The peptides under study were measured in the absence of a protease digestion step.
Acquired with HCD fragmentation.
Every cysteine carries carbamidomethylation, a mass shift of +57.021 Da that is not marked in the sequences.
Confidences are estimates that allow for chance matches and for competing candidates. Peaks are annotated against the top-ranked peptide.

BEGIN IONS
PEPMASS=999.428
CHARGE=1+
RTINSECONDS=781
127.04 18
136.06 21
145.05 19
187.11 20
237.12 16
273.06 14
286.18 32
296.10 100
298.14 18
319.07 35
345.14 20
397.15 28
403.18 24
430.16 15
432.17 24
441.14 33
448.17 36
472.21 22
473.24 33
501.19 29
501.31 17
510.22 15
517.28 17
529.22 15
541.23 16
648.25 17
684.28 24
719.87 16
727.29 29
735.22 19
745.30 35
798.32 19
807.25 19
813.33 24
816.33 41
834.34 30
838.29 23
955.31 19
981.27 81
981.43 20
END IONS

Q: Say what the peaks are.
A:
| m/z | ion |
|---|---|
| 237.12 | y2 |
| 510.22 | y5 |
| 684.28 | y7 |
| 813.33 | y8 |
| 187.11 | b2 |
| 403.18 | b4 |
| 834.34 | b9 |
| 472.21 | b5-H2O |
| 745.30 | b8-H2O |
| 816.33 | b9-H2O |
| 981.43 | prec-H2O |
| 345.14 | int(SGEA) |

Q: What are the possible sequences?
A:
1. SVESSSGEAF: confident

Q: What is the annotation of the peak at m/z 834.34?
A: The ion observed at m/z 834.34 is b9. It represents the first 9 residues (SVESSSGEA), charge 1+.

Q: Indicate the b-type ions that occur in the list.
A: b2, b4 and b9.

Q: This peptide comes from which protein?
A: Alpha-2-HS-glycoprotein (AHSG, P12763, Bos taurus), residues 320 to 329.

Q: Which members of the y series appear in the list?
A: y2, y5, y7 and y8.